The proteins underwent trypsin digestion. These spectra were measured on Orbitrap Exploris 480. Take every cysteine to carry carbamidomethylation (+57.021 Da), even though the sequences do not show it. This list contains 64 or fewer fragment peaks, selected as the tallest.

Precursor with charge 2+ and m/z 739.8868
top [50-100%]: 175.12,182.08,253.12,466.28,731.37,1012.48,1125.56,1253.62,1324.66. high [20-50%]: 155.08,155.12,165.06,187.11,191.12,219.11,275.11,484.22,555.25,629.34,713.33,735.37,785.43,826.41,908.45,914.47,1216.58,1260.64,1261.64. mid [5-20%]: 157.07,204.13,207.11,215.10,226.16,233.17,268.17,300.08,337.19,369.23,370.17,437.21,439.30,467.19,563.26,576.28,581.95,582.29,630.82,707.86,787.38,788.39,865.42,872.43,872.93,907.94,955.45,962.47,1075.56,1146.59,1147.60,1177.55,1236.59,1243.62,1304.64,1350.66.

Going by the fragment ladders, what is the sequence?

The precursor, m/z 739.8868 with charge state 2+, has neutral mass 1477.759 Da.

y ladder, starting at 19.018 for water plus a proton, read from the C-terminus:
y1 175.12: +156.10 = R
y3 437.21: +262.09 = a mass that would fit D + F, or M + M
y5 713.33: +276.12 = a mass that would fit E + F
y6 826.41: +113.08 = L/I
y7 955.45: +129.04 = E
y8 1012.48: +57.03 = G
y9 1125.56: +113.08 = L/I
y10 1253.62: +128.06 = Q
y11 1324.66: +71.04 = A
Going from the last y ion to the whole peptide (MH+): 154.11 = K with the terminal +26.02

b ladder from the N-terminus, baseline proton = 1.007:
b1 155.12: +154.11 = K with the terminal +26.02
b2 226.16: +71.04 = A
b ion 1304.64: +1078.48 = a gap, left open
(MH+ - H2O) less the final b ion: 156.12 = R

What the steps support is [+26.0157]-KAQLGEL<276.12><262.09>R; they leave the rest open. L stands for leucine or isoleucine, which have the same mass.

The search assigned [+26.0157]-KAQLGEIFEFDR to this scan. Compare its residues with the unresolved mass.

The gap of 276.12 is FE, calculated 276.111.
The gap of 262.09 is FD, calculated 262.095.
The peptide's calculated mass is 1477.757 Da.

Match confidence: fairly high, 90%
Annotation:
- b1, 155.12
- y1, 175.12
- b2, 226.16
- b3-NH3, 337.19
- y3, 437.21
- y5, 713.33
- prec-NH3^2+, 731.37
- y6, 826.41
- y7, 955.45
- y8, 1012.48
- y9, 1125.56
- y10-NH3, 1236.59
- y10, 1253.62
- b11, 1304.64
- y11, 1324.66